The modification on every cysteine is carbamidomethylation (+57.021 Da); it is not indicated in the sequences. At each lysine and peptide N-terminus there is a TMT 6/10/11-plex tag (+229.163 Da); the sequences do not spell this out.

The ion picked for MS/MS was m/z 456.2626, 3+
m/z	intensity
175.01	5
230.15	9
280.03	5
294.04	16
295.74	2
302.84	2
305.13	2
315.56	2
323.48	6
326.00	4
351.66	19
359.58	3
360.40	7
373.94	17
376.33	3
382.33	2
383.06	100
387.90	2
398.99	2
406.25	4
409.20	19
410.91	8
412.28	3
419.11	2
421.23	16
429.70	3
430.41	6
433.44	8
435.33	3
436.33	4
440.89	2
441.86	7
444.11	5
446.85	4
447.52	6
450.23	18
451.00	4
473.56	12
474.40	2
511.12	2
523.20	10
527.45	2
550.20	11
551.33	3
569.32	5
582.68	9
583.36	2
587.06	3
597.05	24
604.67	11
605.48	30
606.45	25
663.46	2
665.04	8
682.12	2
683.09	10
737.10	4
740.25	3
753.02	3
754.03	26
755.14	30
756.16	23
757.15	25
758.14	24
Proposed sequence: KDDEVFR
Confidence: almost certain, 98%
Modifications: only the fixed ones; Calculated monoisotopic mass: 1365.7658 Da; Precursor error: +0.1 ppm; Intensity explained: 24%; Cleavages seen: 6 of 6; Residues the ladder does not order: none
Annotated peaks:
y(1)	175.01
b(1) 2+	294.04
b(2) 2+	351.66
b(3) 2+	409.20
y(3)	421.23
p-H2O 3+	450.23
b(4) 2+	473.56
b(5) 2+	523.20
y(4)	550.20
y(4) iso1	551.33
b(6) 2+	597.05

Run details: The specimen is from Mus musculus. The sample was digested using trypsin. Method used for fragmentation: CID. Fragments were measured at unit resolution, so match them within 0.5 m/z.